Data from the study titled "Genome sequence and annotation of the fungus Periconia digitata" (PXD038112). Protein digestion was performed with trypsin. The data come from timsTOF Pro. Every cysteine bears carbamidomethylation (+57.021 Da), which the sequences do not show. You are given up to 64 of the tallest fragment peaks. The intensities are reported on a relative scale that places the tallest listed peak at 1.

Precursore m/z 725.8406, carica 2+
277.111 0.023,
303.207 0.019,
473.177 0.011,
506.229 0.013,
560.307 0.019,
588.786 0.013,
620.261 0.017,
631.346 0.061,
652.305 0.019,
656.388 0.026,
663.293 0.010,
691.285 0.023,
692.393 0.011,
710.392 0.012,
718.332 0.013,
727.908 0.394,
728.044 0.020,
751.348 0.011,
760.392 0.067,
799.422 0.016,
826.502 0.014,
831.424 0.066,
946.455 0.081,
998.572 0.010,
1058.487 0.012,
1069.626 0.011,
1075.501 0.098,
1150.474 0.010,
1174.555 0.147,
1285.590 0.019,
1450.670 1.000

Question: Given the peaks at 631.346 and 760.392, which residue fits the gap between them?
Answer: For a gap of 129.046, the match is glutamate (E), with residue mass 129.043.

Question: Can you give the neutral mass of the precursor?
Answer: The neutral mass is 1449.667 Da, from (m/z − 1.00728) × 2.

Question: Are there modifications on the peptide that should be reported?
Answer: The answer is no.

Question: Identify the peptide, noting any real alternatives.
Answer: FEVEDAEAAADKR
Probability correct: 99%

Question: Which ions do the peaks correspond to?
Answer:
ion	m/z
b2	277.11
y2	303.21
y5	560.31
b5	620.26
y6	631.35
y12(2+)	652.31
a6	663.29
b6	691.29
y7	760.39
y8	831.42
y9	946.46
y10-NH3	1058.49
y10	1075.50
y11	1174.56
y12-H2O	1285.59
precursor	1450.67

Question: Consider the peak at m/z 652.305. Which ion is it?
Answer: m/z 652.305 represents y12(2+), namely the last 12 residues (EVEDAEAAADKR), charge 2+.

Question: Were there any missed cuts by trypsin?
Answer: The number of missed sites is 1: after K12.

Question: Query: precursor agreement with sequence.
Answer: m/z calculated: 725.8441. Resulting error: -4.8 ppm.